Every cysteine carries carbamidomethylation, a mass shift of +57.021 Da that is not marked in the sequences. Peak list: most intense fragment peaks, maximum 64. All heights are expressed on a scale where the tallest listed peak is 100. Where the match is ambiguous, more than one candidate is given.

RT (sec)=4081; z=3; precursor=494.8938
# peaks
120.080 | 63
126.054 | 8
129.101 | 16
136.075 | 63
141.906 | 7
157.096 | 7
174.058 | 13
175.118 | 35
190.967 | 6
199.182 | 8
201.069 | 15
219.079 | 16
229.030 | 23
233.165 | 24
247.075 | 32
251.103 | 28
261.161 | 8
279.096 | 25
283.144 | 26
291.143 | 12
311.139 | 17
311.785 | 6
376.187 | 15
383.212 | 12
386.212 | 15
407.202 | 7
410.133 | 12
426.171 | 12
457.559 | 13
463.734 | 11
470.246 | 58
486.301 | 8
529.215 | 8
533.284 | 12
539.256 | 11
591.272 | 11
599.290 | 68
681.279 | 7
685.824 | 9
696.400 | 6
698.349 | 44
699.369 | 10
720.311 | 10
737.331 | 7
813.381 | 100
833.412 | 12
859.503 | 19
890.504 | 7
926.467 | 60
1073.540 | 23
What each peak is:
- 175.118: y1
- 383.212: y3
- 470.246: y4
- 599.290: y5
- 698.349: y6
- 813.381: y7
- 407.202: y7^2
- 926.467: y8
- 463.734: y8^2
- 1073.540: y9
- 247.075: b2
- 410.133: b3
- 291.143: y5-H2O^2
- 219.079: a2
- 233.165: int. FL-CO
- 251.103: int. DY-CO
- 261.161: int. FL
- 279.096: int. DY
- 283.144: int. YF-CO
- 311.139: int. YF
- 376.187: int. FLD
- 120.080: Imm-F
- 136.075: Imm-Y
Match: MDYFLDVESAHR (prob. 99%)
PTMs: none | Intensity explained: 72% | Backbone bonds with an ion: 9 of 11 | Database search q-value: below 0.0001

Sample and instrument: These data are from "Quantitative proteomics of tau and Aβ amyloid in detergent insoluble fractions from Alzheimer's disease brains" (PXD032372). Source organism: Homo sapiens. Conditions of this sample: material: frontal cortex; clinical group: Alzheimer's disease. Digestion enzyme: trypsin. Mass spectrometer: Orbitrap Eclipse. Fragmentation method: HCD.